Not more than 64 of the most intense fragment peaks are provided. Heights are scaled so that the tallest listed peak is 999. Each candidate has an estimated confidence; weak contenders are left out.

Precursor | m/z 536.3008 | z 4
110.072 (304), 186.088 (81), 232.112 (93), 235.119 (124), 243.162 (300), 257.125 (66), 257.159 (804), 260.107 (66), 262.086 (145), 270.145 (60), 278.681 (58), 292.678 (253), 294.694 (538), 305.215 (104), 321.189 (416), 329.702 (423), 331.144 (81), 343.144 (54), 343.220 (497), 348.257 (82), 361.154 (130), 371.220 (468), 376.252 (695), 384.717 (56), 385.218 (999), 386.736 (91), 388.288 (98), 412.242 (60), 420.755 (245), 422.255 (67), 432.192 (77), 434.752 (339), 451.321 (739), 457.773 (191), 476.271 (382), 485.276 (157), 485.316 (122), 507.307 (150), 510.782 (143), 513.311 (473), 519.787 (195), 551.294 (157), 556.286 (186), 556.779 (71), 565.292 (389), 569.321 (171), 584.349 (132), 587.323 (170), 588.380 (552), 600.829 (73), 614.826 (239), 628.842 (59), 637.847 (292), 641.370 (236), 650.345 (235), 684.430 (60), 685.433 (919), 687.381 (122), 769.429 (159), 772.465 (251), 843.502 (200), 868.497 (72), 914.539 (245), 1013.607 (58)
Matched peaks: 451.321: y1 +K[+304.2071] | 588.380: y2 +H | 294.694: y2(2+) | 685.433: y3 +P | 343.220: y3(2+) | 772.465: y4 +S | 386.736: y4(2+) | 843.502: y5 +A | 422.255: y5(2+) | 914.539: y6 +A | 457.773: y6(2+) | 1013.607: y7 +V | 507.307: y7(2+) | 587.323: y8(2+) +C[+57.0215] | 637.847: y9(2+) +T | 687.381: y10(2+) +V | 376.252: b1 +[+304.2071]-A | 513.311: b2 +H | 257.159: b2(2+) | 584.349: b3 +A | 292.678: b3(2+) | 641.370: b4 +G | 321.189: b4(2+) | 769.429: b5 +Q | 385.218: b5(2+) | 868.497: b6 +V | 434.752: b6(2+) | 485.276: b7(2+) +T | 565.292: b8(2+) +C[+57.0215] | 614.826: b9(2+) +V | 650.345: b10(2+) +A | 628.842: y9-18(2+) | 476.271: b7-18(2+) | 556.286: b8-18(2+) | 556.779: b8-17(2+) | 348.257: a1 | 485.316: a2 | 186.088: int(GQ) | 232.112: int(C[+57.0215]V-28) | 235.119: int(PH) | 257.125: int(AGQ) | 260.107: int(C[+57.0215]V) | 262.086: int(TC[+57.0215]) | 331.144: int(C[+57.0215]VA) | 343.144: int(VTC[+57.0215]-18) | 361.154: int(VTC[+57.0215]) | 432.192: int(TC[+57.0215]VA) | 110.072: imm. H | 305.215: tag ion
Putative peptide: [+304.2071]-AHAGQVTC[+57.0215]VAASPHK[+304.2071] (secure, 99%)
Modifications: a TMTpro tag on the N-terminus, carbamidomethylation on C8 and a TMTpro tag on K15
Molecular formula: C80[13C]14H154N24[15N]4O26S
Error: +3.7 ppm
Intensity explained: 83%
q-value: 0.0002
Precursor neutral mass: 2141.174 Da
Residues whose order the peaks leave open: none

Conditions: The sample is from Mus musculus. Protease used: trypsin. Fragment spectra were generated by HCD and measured on Orbitrap Eclipse.